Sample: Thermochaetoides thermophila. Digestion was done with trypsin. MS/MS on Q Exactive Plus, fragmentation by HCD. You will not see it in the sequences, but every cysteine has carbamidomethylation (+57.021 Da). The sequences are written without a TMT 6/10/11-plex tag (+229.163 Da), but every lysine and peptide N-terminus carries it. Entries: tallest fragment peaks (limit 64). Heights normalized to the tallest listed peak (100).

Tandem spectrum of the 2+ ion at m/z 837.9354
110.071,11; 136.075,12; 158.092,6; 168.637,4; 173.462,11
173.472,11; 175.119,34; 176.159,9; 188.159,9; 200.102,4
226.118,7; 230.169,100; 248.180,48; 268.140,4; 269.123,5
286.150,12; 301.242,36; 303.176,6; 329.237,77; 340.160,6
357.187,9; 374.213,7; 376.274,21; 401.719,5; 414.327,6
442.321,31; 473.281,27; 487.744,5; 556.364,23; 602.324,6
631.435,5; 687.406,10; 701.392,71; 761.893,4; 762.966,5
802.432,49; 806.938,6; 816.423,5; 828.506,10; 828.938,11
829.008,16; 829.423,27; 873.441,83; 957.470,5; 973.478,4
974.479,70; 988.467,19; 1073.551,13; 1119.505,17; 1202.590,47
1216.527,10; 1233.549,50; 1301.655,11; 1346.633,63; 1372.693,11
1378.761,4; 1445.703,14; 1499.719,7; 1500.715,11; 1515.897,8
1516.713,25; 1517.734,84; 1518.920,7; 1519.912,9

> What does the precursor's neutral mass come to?
With 1.00728 as the proton mass, (m/z − 1.00728) × 2 = 1673.856 Da.

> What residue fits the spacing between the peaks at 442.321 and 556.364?
Subtraction gives 114.043, which matches the residue mass of asparagine (N) (114.043).

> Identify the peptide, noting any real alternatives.
- VINMDGDVEVAQR, secure, 99%

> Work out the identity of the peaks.
- y1-NH3, 158.092
- y1, 175.119
- internal AQ, 200.102
- cleaved tag, 230.169
- y2-NH3, 286.150
- a1, 301.242
- y2, 303.176
- b1, 329.237
- y3-NH3, 357.187
- y3, 374.213
- a2, 414.327
- b2, 442.321
- y4, 473.281
- b3, 556.364
- y5, 602.324
- b4, 687.406
- y6, 701.392
- b5, 802.432
- y7, 816.423
- precursor-H2O(2+), 828.938
- precursor-NH3(2+), 829.423
- y8, 873.441
- b7, 974.479
- y9, 988.467
- b8, 1073.551
- y10, 1119.505
- b9, 1202.590
- y11-NH3, 1216.527
- y11, 1233.549
- b10, 1301.655
- y12, 1346.633
- b11, 1372.693

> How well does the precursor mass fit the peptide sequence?
m/z calculated: 837.9378. Resulting error: -2.8 ppm.

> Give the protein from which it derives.
Putative chaperone binding protein (CTHT_0043630, G0S8W2, Chaetomium thermophilum), residues 45 to 57.

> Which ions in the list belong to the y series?
y1, y2, y3, y4, y5, y6, y7, y8, y9, y10, y11 and y12.

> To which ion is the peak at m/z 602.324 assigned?
m/z 602.324 is y5: the last 5 residues (EVAQR), charge 1+.